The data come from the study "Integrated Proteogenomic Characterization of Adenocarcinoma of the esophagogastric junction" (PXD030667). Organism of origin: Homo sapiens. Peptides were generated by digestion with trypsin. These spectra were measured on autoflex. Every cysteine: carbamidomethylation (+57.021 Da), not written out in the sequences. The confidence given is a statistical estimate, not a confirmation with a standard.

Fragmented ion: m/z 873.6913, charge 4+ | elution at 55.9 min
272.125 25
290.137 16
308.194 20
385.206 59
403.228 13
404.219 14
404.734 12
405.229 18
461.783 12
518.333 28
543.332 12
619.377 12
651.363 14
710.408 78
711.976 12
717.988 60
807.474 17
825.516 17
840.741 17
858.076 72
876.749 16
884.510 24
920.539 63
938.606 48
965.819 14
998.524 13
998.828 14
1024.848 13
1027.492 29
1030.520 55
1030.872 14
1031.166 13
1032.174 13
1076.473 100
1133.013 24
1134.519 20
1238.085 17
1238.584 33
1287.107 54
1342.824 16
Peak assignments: y19 2+ (1076.473) | y19 3+ (717.988) | y20 2+ (1133.013) | y22 2+ (1238.085) | y23 3+ (858.076) | y26 3+ (965.819) | y28 3+ (1030.520) | b3 (290.137) | b7 (710.408) | b9 (920.539) | y19-H3PO4 2+ (1027.492) | b3-H2O (272.125) | b4-H2O (385.206) | b23-H2O 2+ (1238.584) | internal LPP (308.194) | internal PPLPL (518.333)
Putative peptide: TSTLPPLPLPPLLPGDDDM(+15.99)DS(+79.97)PKETLPSKPVK (0.55); or TSTLPPLPLPPLLPGDDDM(+15.99)DSPKETLPS(+79.97)KPVK (0.20); or TSTLPPLPLPPLLPGDDDM(+15.99)DSPKET(+79.97)LPSKPVK (0.15)
Localization is not certain.
Neutral mass: 3490.736 Da